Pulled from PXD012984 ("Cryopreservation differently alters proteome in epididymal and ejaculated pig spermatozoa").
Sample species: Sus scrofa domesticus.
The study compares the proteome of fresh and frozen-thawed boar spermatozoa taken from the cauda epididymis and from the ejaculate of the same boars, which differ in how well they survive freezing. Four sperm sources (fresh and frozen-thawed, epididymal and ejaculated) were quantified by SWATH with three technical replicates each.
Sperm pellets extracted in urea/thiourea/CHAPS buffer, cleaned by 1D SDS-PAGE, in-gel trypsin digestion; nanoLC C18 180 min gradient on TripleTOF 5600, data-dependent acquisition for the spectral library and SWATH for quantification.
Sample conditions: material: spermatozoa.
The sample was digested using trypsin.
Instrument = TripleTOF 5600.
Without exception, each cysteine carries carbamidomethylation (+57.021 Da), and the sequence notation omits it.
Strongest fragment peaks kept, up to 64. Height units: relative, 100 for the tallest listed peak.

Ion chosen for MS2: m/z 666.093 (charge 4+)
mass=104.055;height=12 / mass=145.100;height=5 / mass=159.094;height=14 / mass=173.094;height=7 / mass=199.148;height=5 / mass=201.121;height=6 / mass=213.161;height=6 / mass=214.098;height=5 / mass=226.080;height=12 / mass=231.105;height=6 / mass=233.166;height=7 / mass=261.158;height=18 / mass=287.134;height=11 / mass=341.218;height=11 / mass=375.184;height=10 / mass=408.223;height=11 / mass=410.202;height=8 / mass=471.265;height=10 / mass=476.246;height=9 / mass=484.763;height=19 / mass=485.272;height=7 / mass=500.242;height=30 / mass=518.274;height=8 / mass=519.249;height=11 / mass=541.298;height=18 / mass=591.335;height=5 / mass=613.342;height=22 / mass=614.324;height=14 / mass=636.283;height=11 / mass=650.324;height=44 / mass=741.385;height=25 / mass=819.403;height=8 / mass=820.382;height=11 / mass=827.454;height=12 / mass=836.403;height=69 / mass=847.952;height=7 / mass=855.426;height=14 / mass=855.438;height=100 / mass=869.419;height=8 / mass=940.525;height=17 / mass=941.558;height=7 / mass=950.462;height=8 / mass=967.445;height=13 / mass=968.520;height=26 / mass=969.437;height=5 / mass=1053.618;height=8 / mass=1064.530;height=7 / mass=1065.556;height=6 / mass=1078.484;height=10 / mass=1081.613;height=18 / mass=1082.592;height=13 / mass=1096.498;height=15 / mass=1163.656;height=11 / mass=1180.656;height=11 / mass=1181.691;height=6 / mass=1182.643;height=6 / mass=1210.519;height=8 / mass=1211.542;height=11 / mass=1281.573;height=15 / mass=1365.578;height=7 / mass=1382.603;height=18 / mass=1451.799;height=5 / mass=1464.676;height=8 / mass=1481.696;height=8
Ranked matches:
#1 LRDDIQNLLVVTANEMWNQFNK | 0.99
Molecular formula: C117H185N33O36S | Bonds covered: 16 of 21 | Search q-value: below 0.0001
Peaks accounted for:
104.055,immonium M
159.094,immonium W
201.121,internal-VT
213.161,internal-LV
261.158,y2
287.134,internal-TAN
341.218,internal-NLL
408.223,y3
476.246,b8-NH3^2
484.763,b8^2
500.242,b4
518.274,y4-H2O
519.249,y4-NH3
541.298,b9^2
613.342,b5
650.324,y5
741.385,b6
836.403,y6
847.952,b15^2
855.426,b7
967.445,y7
968.520,b8
1078.484,y8-H2O
1081.613,b9
1096.498,y8
1163.656,b10-NH3
1180.656,b10
1210.519,y9
1281.573,y10
1365.578,y11-NH3
1382.603,y11
1451.799,b13
1464.676,y12-NH3
1481.696,y12